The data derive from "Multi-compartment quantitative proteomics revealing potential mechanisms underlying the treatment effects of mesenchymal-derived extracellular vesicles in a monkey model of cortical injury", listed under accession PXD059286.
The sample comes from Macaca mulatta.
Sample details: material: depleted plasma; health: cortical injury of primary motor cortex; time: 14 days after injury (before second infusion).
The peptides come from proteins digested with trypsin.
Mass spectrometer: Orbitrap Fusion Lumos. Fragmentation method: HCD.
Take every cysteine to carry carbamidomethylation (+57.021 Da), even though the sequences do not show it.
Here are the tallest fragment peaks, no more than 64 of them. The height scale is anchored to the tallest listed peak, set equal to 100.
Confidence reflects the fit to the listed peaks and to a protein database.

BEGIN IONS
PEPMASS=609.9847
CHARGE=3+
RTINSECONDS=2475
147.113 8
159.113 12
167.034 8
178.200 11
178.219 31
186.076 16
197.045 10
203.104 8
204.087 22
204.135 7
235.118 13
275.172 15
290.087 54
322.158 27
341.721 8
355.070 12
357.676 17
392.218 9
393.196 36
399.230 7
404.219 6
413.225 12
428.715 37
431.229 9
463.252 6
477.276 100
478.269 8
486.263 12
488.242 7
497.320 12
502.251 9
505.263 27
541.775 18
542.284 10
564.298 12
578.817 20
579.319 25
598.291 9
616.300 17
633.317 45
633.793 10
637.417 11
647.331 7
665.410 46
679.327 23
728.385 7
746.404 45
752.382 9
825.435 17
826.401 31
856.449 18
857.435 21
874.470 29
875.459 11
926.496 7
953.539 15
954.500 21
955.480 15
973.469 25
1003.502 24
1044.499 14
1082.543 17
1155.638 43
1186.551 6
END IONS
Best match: LGRLGPACEQIQTEGAK
Match confidence: 0.99
Alternatives: n/a
Modifications: only the fixed ones | Chemical formula: C76H130N24O26S | Calculated mass: 1826.9309 Da | Matched intensity: 34% | Bond coverage: 10 of 16 | Measured neutral mass: 1826.932 Da | Residues whose order the peaks leave open: L1-G5, P6-A7, G15-A16
Ion assignments:
m/z 147.113: y1
m/z 275.172: y3
m/z 404.219: y4
m/z 413.225: b8++
m/z 488.242: y5-NH3
m/z 497.320: b5
m/z 502.251: y9++
m/z 505.263: y5
m/z 541.775: b10++
m/z 616.300: y6-NH3
m/z 633.317: y6
m/z 637.417: a7
m/z 665.410: b7
m/z 728.385: y7-H2O
m/z 746.404: y7
m/z 825.435: b8
m/z 856.449: y8-H2O
m/z 857.435: y8-NH3
m/z 874.470: y8
m/z 1003.502: y9
m/z 1082.543: b10
Apparently also in the isolation window: HRHPDAAAFFDTASTGK, 3+, precursor 610.30. Ions: y2 204.135, b3 431.229, y5 463.252, y6 564.298, y7 679.327, y8 826.401, y9 973.469, y10 1044.499